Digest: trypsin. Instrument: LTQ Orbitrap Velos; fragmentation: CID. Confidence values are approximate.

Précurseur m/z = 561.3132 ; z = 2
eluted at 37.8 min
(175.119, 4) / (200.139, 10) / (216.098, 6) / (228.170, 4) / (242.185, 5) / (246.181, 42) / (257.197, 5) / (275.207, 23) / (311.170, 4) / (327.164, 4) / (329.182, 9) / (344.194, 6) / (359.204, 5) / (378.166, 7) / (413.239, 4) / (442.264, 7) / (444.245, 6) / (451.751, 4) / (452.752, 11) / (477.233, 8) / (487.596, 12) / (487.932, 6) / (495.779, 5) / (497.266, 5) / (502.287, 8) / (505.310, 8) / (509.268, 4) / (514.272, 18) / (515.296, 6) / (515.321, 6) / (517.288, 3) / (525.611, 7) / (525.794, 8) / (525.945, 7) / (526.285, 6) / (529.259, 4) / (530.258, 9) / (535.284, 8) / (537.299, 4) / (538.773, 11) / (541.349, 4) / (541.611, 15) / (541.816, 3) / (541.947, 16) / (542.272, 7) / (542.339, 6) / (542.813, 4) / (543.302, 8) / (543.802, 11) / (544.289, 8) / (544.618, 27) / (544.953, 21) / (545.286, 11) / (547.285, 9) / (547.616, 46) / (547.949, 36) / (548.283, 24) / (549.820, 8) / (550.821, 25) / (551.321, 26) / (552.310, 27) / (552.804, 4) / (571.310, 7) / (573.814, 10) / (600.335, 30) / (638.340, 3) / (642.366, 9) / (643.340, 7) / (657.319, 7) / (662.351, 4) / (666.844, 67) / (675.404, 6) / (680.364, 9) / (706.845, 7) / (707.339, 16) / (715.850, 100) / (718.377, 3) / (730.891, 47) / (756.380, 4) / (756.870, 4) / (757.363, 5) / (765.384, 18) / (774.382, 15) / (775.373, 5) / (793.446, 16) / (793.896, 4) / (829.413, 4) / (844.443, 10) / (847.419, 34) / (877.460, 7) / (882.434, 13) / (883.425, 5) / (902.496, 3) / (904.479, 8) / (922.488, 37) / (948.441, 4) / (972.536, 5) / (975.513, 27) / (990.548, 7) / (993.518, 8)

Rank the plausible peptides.
AKELEFQ[Deamidated]KK, very strong, 99%

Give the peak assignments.
y7 (922.488), b7 (847.419), b8 (975.513), prec-18(2+) (552.310), y4 (551.321), y2 (275.207), y6 (793.446), b2 (200.139), b3 (329.182), y5 (680.364), y7-18 (904.479), y8(2+) (525.794), b4 (442.264), b5 (571.310), y2-18 (257.197), b7-18 (829.413), y5-18 (662.351), b3-18 (311.170), prec-17(2+) (552.804), y8-17(2+) (517.288), b6 (718.377)